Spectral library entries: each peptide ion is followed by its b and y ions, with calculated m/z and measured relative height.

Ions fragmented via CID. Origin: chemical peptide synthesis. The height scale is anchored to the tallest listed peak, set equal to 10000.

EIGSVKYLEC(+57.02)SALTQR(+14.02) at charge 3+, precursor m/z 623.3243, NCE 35
189.135 200 (y1)
243.134 400 (b2)
266.166 200 (y4^2+)
300.155 200 (b3)
301.685 300 (y5^2+)
317.193 1600 (y2)
345.201 400 (y6^2+)
387.187 100 (b4)
418.241 7002 (y3)
425.216 2100 (y7^2+)
486.256 400 (b5)
489.737 1300 (y8^2+)
510.274 900 (b9^2+)
531.325 10000 (y4)
546.279 400 (y9^2+)
590.289 1000 (b10^2+)
602.362 2300 (y5)
614.351 1500 (b6)
633.805 400 (b11^2+)
669.324 3601 (b12^2+)
689.394 3201 (y6)
691.858 1000 (y11^2+)
725.866 2800 (b13^2+)
741.393 1000 (y12^2+)
776.390 1600 (b14^2+)
777.414 600 (b7)
784.909 200 (y13^2+)
813.419 6802 (y14^2+)
840.419 400 (b15^2+)
849.425 1000 (y7)
869.961 200 (y15^2+)
890.498 300 (b8)
978.467 200 (y8)
1019.541 400 (b9)

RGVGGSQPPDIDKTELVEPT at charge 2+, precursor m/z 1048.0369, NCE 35
514.273 700 (b6)
642.332 8501 (b7)
654.339 200 (b13^2+)
687.356 200 (y6)
704.863 200 (b14^2+)
739.385 900 (b8)
769.384 700 (b15^2+)
825.926 700 (b16^2+)
836.437 200 (b9)
863.431 100 (y16^2+)
875.460 1899 (b17^2+)
916.499 1000 (y8)
939.981 9199 (b18^2+)
941.476 200 (y18^2+)
951.464 3601 (b10)
969.986 500 (y19^2+)
988.508 10000 (b19^2+)
1031.526 400 (y9)
1064.548 2700 (b11)
1144.610 1100 (y10)
1179.575 2900 (b12)
1307.670 700 (b13)
1408.718 200 (b14)
1453.742 1100 (y13)
1537.760 600 (b15)
1650.845 200 (b16)
1749.913 700 (b17)
1878.956 300 (b18)

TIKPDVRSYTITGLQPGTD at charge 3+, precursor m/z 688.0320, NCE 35
389.167 1899 (y4)
517.225 200 (y5)
555.314 200 (b5)
637.859 400 (b11^2+)
773.435 900 (b14^2+)
837.465 10000 (b15^2+)
914.502 200 (b17^2+)

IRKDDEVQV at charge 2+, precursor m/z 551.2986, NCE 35
246.145 1801 (y2)
270.192 1000 (b2)
314.674 300 (b5^2+)
345.213 400 (y3)
379.196 300 (b6^2+)
398.287 400 (b3)
416.706 300 (y7^2+)
428.730 1700 (b7^2+)
474.256 500 (y4)
492.759 10000 (b8^2+)
494.757 200 (y8^2+)
513.314 1100 (b4)
589.283 100 (y5)
628.341 3501 (b5)
757.384 2300 (b6)
832.405 400 (y7)
856.452 8901 (b7)
984.511 300 (b8)

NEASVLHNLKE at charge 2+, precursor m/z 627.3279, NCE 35
244.093 2300 (b2)
276.155 2100 (y2)
315.130 2200 (b3)
389.239 500 (y3)
402.162 800 (b4)
426.751 100 (y7^2+)
433.212 100 (b8^2+)
470.267 600 (y8^2+)
489.754 400 (b9^2+)
501.230 400 (b5)
503.282 2400 (y4)
505.785 4099 (y9^2+)
553.801 3799 (b10^2+)
570.306 1200 (y10^2+)
614.314 500 (b6)
640.341 3799 (y5)
751.373 2400 (b7)
753.425 5200 (y6)
852.494 2400 (y7)
865.416 1500 (b8)
939.526 4900 (y8)
978.500 10000 (b9)
1010.563 4299 (y9)
1106.595 1400 (b10)

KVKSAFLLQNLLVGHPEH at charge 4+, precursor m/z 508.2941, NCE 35
156.077 2000 (y1)
191.590 267 (y3^2+)
225.778 400 (y6^3+)
228.171 1333 (b2)
257.671 267 (b5^2+)
258.834 133 (b7^3+)
260.119 533 (y4^2+)
285.119 267 (y2)
288.630 1466 (y5^2+)
301.168 400 (y8^3+)
331.205 933 (b6^2+)
338.164 2534 (y6^2+)
339.182 933 (y9^3+)
356.266 1466 (b3)
377.229 533 (b10^3+)
382.172 4934 (y3)
387.747 4934 (b7^2+)
394.706 3999 (y7^2+)
414.924 1466 (b11^3+)
419.563 3601 (y11^3+)
443.298 1200 (b4)
444.289 6533 (b8^2+)
451.248 3066 (y8^2+)
452.618 2400 (b12^3+)
457.258 3467 (y12^3+)
485.641 1466 (b13^3+)
514.335 2000 (b5)
519.231 1067 (y4)
529.960 533 (y14^3+)
550.335 1200 (b15^3+)
558.970 267 (y15^3+)
565.340 7866 (b10^2+)
572.299 8267 (y10^2+)
576.253 7998 (y5)
582.686 667 (b16^3+)
601.669 800 (y16^3+)
621.882 7202 (b11^2+)
625.700 1466 (b17^3+)
628.841 10000 (y11^2+)
634.691 3867 (y17^3+)
661.403 3066 (b6)
675.321 8267 (y6)
678.424 2400 (b12^2+)
685.383 3201 (y12^2+)
727.958 1067 (b13^2+)
756.469 667 (b14^2+)
758.917 1200 (y13^2+)
774.487 4399 (b7)
788.405 3999 (y7)
794.436 133 (y14^2+)
824.998 267 (b15^2+)
837.952 400 (y15^2+)
887.571 1466 (b8)
901.489 533 (y8)
1015.532 533 (y9)

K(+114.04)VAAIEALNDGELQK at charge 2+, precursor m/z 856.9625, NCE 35
275.171 200 (y2)
342.214 2100 (b2)
388.255 1000 (y3)
413.251 2500 (b3)
455.771 200 (b8^2+)
484.288 2200 (b4)
517.298 300 (y4)
570.306 400 (b10^2+)
574.320 3601 (y5)
597.372 4900 (b5)
598.817 1500 (b11^2+)
663.338 200 (b12^2+)
689.346 1600 (y6)
719.880 100 (b13^2+)
726.414 2700 (b6)
735.894 100 (y14^2+)
783.910 200 (b14^2+)
797.452 2000 (b7)
803.389 4800 (y7)
910.536 2800 (b8)
916.473 3401 (y8)
987.511 4900 (y9)
1024.579 900 (b9)
1116.553 10000 (y10)
1139.605 1899 (b10)
1196.627 200 (b11)
1229.637 5298 (y11)
1300.674 5000 (y12)
1325.670 800 (b12)
1371.711 8301 (y13)
1438.754 700 (b13)
1470.780 300 (y14)
1566.812 500 (b14)

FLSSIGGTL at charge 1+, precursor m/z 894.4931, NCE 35
261.160 652 (b2)
347.193 435 (y4)
348.192 870 (b3)
435.224 1305 (b4)
460.277 3044 (y5)
547.309 3696 (y6)
548.308 6089 (b5)
605.329 2174 (b6)
634.341 8696 (y7)
662.351 2391 (b7)
763.398 10000 (b8)

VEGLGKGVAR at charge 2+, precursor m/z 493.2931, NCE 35
175.119 800 (y1)
229.118 1300 (b2)
246.156 500 (y2)
286.140 2000 (b3)
294.185 600 (y6^2+)
345.224 300 (y3)
350.727 600 (y7^2+)
370.719 300 (b8^2+)
379.238 10000 (y8^2+)
399.224 600 (b4)
402.246 3000 (y4)
406.237 100 (b9^2+)
443.759 3799 (y9^2+)
456.245 500 (b5)
530.341 900 (y5)
584.340 500 (b6)
587.362 4900 (y6)
641.362 100 (b7)
700.446 400 (y7)
740.430 400 (b8)
757.468 3601 (y8)
811.467 600 (b9)
886.510 200 (y9)

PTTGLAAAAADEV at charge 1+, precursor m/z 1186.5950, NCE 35
470.261 700 (b5)
504.230 200 (y5)
541.298 1300 (b6)
575.267 300 (y6)
612.335 3301 (b7)
646.304 400 (y7)
683.372 4500 (b8)
717.341 500 (y8)
754.409 5698 (b9)
825.446 5000 (b10)
830.425 100 (y9)
887.447 400 (y10)
940.473 9102 (b11)
988.495 700 (y11)
1069.516 10000 (b12)
1089.542 200 (y12)